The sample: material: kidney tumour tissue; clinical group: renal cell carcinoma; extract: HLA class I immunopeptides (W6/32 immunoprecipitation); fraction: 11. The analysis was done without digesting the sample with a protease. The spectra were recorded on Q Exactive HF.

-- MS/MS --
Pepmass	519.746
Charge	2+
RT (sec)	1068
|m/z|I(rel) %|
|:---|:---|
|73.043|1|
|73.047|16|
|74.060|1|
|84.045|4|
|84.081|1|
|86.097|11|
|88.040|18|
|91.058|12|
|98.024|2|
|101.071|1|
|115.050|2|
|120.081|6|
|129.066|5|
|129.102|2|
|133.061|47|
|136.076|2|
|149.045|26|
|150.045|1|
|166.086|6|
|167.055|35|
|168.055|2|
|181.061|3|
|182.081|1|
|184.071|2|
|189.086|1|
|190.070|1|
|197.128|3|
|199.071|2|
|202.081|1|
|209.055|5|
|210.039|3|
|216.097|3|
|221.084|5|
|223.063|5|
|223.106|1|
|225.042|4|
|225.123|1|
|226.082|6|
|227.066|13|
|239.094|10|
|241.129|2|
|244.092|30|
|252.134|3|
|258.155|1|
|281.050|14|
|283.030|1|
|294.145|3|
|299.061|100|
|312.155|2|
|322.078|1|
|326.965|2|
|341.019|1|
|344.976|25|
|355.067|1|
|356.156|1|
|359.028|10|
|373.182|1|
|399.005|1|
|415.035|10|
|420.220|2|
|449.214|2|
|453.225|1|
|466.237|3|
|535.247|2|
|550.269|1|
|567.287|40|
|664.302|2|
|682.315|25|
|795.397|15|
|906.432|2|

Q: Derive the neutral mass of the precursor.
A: 1037.477 Da, obtained as 2 × (m/z − 1.00728).

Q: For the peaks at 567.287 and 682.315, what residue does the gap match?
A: Observed difference: 115.028. Matching residue: aspartate (D). Residue mass: 115.027.

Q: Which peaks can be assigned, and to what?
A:
y(1): 166.086
y(2): 223.106
y(4): 466.237
y(5): 567.287
y(6): 682.315
y(7): 795.397
b(2): 244.092
y(4)-17: 449.214
y(6)-18: 664.302
y(8)-17: 906.432
y(8)-18^2: 453.225
b(2)-18: 226.082
b(2)-17: 227.066
a(1): 88.040
a(2): 216.097
internal-DTR: 373.182
imm T: 74.060
imm Q-17: 84.045
imm L/I: 86.097
imm Q: 101.071
imm F: 120.081

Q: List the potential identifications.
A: {"DQIDTRSGF": 0.99}

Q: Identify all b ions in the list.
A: b2.

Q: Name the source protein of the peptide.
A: Cubilin (CUBN, O60494), residues 1146 to 1154.

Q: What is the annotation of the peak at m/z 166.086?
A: Ion y(1) is the peak at m/z 166.086: the last residue (F), charge 1+.

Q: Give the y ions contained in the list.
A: y1, y2, y4, y5, y6 and y7.